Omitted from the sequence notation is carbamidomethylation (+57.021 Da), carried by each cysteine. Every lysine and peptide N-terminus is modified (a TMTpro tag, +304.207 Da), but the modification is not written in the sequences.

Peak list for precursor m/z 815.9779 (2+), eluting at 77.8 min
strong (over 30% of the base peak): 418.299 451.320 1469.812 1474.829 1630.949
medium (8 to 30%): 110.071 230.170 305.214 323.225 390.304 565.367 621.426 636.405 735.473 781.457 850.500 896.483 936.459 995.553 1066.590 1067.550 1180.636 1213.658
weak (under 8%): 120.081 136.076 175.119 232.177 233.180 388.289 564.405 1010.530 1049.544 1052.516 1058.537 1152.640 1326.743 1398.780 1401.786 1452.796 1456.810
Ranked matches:
1. IFAVDCGLK (very strong, 99%)
Matched intensity: 66%
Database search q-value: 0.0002
Source protein: Multifunctional protein CAD (Cad, A0A8I5ZMM2)
Taxon: Rattus norvegicus
Measured neutral mass: 1629.941 Da
Order not fixed by the main ion series: none
Peak identities: imm. F 120.081; cleaved tag 305.214; a1 390.304; b1 418.299; y1 451.320; y2 564.405; b2 565.367; y3 621.426; b3 636.405; b4 735.473; y4 781.457; b5 850.500; y5 896.483; y6 995.553; b6 1010.530; b7-H2O 1049.544; y7 1066.590; b7 1067.550; a8 1152.640; b8 1180.636; y8 1213.658; prec 1630.949

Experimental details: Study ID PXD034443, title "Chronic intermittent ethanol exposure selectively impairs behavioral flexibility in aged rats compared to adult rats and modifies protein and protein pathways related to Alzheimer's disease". Sample source (organism): Rattus norvegicus. Young adult (8 weeks) and aged (70 weeks) rats received ethanol or water by gavage every other day ten times, then were tested for spatial memory and behavioral flexibility. Hippocampal proteomes and phosphoproteomes were compared between ethanol- and water-treated rats within each age group using TMTpro multiplexing, with one plex per age group fractionated into many runs. Sample conditions: material: hippocampus; time: young adult (8 weeks old at start); tmt mix: ethanol gavage and water gavage rats; fraction: 16. Proteolytic enzyme: trypsin. The spectra were recorded on Q Exactive HF.